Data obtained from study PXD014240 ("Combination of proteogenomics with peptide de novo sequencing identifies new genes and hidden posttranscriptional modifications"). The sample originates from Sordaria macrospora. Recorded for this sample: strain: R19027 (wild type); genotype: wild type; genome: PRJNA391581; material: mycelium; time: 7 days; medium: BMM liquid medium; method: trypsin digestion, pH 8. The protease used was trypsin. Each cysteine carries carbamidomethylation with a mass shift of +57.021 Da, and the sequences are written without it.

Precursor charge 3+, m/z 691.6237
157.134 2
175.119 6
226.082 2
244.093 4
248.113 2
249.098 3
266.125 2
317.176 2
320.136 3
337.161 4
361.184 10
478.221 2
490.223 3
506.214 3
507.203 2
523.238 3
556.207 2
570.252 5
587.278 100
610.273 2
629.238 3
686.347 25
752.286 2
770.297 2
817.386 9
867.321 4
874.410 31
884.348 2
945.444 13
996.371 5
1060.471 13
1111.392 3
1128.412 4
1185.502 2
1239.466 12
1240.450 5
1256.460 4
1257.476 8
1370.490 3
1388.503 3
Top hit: QHAWSCNEDAGMVPEGER (0.99)
Mods: only the fixed ones; Precursor mass error: +0.8 ppm; Intensity explained: 87%; Backbone bonds with an ion: 15 of 17; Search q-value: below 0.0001; Precursor neutral mass: 2071.849 Da
What each peak is: 587.278 y5+; 874.410 y8+; 686.347 y6+; 945.444 y9+; 1060.471 y10+; 361.184 y3+; 817.386 y7+; 175.119 y1+; 570.252 y5-NH3+; 996.371 b8-NH3+; 244.093 internal NE; 867.321 b7-NH3+; 337.161 b3+; 1256.460 b11+; 1128.412 b9+; 320.136 b3-NH3+; 1370.490 b12-NH3+; 523.238 b4+; 249.098 b2-NH3+; 1111.392 b9-NH3+; 490.223 y4+; 506.214 b4-NH3+; 266.125 b2+; 770.297 b6+; 507.203 b8++; 610.273 b5+; 226.082 internal NE-H2O; 752.286 b6-H2O+; 248.113 b2-H2O+; 884.348 b7+